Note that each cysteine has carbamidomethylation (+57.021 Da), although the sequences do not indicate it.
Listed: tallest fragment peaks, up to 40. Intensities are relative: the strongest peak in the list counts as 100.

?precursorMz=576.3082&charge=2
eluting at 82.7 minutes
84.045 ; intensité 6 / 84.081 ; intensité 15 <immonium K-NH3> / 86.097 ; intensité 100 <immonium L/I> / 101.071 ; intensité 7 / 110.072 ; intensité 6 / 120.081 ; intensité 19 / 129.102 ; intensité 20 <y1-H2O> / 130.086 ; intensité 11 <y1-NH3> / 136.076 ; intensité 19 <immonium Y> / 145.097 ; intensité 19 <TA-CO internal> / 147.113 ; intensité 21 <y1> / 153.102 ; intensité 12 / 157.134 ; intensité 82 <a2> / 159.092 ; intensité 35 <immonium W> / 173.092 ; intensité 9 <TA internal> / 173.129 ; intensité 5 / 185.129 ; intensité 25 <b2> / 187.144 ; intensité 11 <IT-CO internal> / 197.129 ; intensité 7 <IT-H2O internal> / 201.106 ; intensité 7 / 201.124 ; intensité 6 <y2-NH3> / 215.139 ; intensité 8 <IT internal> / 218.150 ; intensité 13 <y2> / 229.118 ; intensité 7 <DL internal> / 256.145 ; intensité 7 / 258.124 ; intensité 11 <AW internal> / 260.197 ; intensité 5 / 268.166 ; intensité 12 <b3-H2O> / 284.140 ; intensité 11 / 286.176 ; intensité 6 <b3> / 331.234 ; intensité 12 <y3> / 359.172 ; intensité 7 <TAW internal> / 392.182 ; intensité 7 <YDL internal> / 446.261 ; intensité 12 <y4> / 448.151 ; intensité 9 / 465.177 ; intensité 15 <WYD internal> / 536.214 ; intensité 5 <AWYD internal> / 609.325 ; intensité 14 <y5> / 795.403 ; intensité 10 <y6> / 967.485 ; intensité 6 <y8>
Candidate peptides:
1. AITAWYDLAK, 99%
Modifications: none
Formula: C55H82N12O15
Backbone bonds with an ion: 8 of 9
Species: Staphylococcus aureus
Peptide ends: one end was not made by the enzyme
Residues whose order the peaks leave open: A1-I2

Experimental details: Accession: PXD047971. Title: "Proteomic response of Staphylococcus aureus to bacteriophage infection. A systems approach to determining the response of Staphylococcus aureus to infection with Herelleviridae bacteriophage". Source organism: Staphylococcus aureus. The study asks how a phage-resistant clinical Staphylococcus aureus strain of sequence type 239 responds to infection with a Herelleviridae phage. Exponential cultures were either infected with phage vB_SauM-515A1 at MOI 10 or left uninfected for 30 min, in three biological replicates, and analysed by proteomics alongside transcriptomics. The peptides come from proteins digested with trypsin. Measurements were performed with Q Exactive HF as the instrument.